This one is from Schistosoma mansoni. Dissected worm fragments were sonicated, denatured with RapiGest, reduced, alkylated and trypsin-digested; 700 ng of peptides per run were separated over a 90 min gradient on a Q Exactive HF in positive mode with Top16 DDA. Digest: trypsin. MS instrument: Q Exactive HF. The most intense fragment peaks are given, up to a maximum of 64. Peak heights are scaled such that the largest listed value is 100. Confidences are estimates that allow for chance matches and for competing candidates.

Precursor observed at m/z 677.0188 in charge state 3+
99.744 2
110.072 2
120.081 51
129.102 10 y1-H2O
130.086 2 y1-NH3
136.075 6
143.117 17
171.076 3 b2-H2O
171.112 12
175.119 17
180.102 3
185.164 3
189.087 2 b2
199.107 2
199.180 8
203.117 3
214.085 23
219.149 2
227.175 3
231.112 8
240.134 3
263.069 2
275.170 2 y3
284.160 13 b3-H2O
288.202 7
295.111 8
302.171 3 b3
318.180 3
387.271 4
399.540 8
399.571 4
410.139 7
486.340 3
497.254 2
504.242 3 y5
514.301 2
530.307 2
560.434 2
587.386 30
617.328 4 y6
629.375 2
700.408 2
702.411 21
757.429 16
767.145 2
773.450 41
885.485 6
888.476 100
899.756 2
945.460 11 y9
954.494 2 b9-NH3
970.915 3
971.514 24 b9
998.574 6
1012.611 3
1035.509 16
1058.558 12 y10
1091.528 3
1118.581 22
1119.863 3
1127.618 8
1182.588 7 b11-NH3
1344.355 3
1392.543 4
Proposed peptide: TSLVPTDEKIDNVLNDGAK
How sure: 0.90
Modifications: none
Mass error: -1.4 ppm
Explained intensity: 16%
Precursor neutral mass: 2028.035 Da
Order not shown by the fragments: T1-S2, V4-K9, D11-V13, N15-D16, G17-K19
Looks chimeric with: AVFM[Oxidation]DADTVVLR (2+), giving b2 171.112, y1 175.119, y2 288.202, b3 318.180, y3 387.271, y4 486.340, y5 587.386, y6 702.411, y7 773.450, y8 888.476, y9 1035.509